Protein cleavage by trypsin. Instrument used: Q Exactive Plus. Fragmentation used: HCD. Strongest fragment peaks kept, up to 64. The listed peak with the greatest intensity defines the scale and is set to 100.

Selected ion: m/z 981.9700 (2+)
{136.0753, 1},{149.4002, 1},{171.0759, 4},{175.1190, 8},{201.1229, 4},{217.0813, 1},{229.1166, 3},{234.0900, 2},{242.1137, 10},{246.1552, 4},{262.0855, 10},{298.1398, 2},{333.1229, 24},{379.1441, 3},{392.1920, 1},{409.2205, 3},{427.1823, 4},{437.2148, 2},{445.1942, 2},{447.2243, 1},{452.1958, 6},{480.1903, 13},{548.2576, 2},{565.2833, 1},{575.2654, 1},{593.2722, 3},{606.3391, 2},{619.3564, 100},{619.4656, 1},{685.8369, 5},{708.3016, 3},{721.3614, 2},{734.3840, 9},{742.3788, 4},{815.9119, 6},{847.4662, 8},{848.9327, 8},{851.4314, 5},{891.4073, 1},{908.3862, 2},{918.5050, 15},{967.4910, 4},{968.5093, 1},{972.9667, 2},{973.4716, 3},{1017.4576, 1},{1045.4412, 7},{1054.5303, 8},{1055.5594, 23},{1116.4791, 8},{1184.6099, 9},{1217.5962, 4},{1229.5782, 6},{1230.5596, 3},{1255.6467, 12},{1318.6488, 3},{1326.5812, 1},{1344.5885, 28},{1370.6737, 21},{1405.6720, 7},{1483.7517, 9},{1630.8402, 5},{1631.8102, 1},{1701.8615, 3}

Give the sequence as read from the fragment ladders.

The neutral mass of the precursor (m/z 981.9700, 2+) is 1961.925 Da.

From the C-terminus, the y series, with water plus one proton (19.018) as its origin:
y1 175.1190: +156.1012 = R
y2 246.1552: +71.0362 = A
y3 409.2205: +163.0653 = Y
y5 619.3564: +210.1359 = tentatively L/I + P, order unknown
y6 734.3840: +115.0276 = D
y7 847.4662: +113.0822 = L/I
y8 918.5050: +71.0388 = A
y9 1055.5594: +137.0544 = H
y10 1184.6099: +129.0505 = E
y11 1255.6467: +71.0368 = A
y12 1370.6737: +115.0270 = D
y13 1483.7517: +113.0780 = L/I
y15 1701.8615: +218.1098 = tentatively A + F, order unknown
Intact peptide (MH+) less the final y ion: 261.07 = tentatively C(+57.02) + T, or M(+15.99) + N, order unknown

b-ion series, N-terminus onward, starting at 1.007 (a proton):
b2 262.0855: +261.0782 = tentatively C(+57.02) + T, or M(+15.99) + N, order unknown
b3 333.1229: +71.0374 = A
b4 480.1903: +147.0674 = F
b5 593.2722: +113.0819 = L/I
b6 708.3016: +115.0294 = D
b8 908.3862: +200.0846 = tentatively A + E, order unknown
b9 1045.4412: +137.0550 = H
b10 1116.4791: +71.0379 = A
b11 1229.5782: +113.0991 = L/I
b12 1344.5885: +115.0103 = D

Combined: <261.0782>AFLDAEHALD<210.1359>YAR. These steps give only the mass of each gap. Leu and Ile weigh the same, so both are written L.

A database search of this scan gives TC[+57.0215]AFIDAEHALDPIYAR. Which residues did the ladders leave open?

TC[+57.0215] accounts for the 261.0782 gap (calc. 261.078).
PI accounts for the 210.1359 gap (calc. 210.137).
Calculated mass 1961.931 Da; observed 1961.925 Da.

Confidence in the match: 99%
What each peak is: 175.1190 is y1+, 246.1552 is y2+, 409.2205 is y3+, 619.3564 is y5+, 734.3840 is y6+, 847.4662 is y7+, 918.5050 is y8+, 1055.5594 is y9+, 1184.6099 is y10+, 1255.6467 is y11+, 1370.6737 is y12+, 685.8369 is y12++, 1483.7517 is y13+, 742.3788 is y13++, 1630.8402 is y14+, 815.9119 is y14++, 1701.8615 is y15+, 851.4314 is y15++, 262.0855 is b2+, 333.1229 is b3+, 480.1903 is b4+, 593.2722 is b5+, 708.3016 is b6+, 908.3862 is b8+, 1045.4412 is b9+, 1116.4791 is b10+, 1229.5782 is b11+, 1344.5885 is b12+, 392.1920 is y3-NH3+, 575.2654 is b5-H2O+, 1326.5812 is b12-H2O+, 234.0900 is a2+, 452.1958 is a4+, 565.2833 is a5+, 972.9667 is parent-H2O++, 973.4716 is parent-NH3++, 201.1229 is internal ID-CO, 229.1166 is internal ID, 379.1441 is internal C[+57.0215]AF, 437.2148 is internal HALD, 447.2243 is internal AFID, 136.0753 is imm Y